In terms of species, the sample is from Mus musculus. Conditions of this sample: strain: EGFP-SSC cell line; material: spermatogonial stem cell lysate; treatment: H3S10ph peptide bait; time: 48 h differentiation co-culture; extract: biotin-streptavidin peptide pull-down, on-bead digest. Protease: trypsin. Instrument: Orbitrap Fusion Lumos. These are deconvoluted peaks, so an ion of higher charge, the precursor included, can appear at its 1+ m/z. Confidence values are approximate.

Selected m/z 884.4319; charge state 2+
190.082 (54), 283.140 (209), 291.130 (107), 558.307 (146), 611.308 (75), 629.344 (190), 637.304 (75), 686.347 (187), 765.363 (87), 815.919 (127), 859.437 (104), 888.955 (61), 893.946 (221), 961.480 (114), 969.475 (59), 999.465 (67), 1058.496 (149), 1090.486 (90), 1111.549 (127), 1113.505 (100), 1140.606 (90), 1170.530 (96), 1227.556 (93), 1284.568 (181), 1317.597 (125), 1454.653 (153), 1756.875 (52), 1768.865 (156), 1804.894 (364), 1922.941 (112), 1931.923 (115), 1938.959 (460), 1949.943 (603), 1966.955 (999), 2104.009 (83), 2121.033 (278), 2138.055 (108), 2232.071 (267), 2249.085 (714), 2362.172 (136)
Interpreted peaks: 1058.50 (y9) | 1317.60 (y11 +C(cam)V) | 1454.65 (y12 +H) | 1090.49 (b9)
Suggested sequence: SLLHC(cam)VYGC(cam)PSYIAK [high]
Modified residues: carbamidomethylation on C5 and carbamidomethylation on C9 | Chemical formula: C79H122N20O22S2 | Theoretical neutral mass: 1766.8484 Da | Intensity explained: 7% | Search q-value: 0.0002 | Source protein: HEAT repeat-containing protein 1 (Heatr1, G3X9B1) | Protein's organism: Mus musculus | Measured neutral mass: 1766.849 Da | Order taken from the database: S1-L3, C5-V6, Y7-C9, P10-K15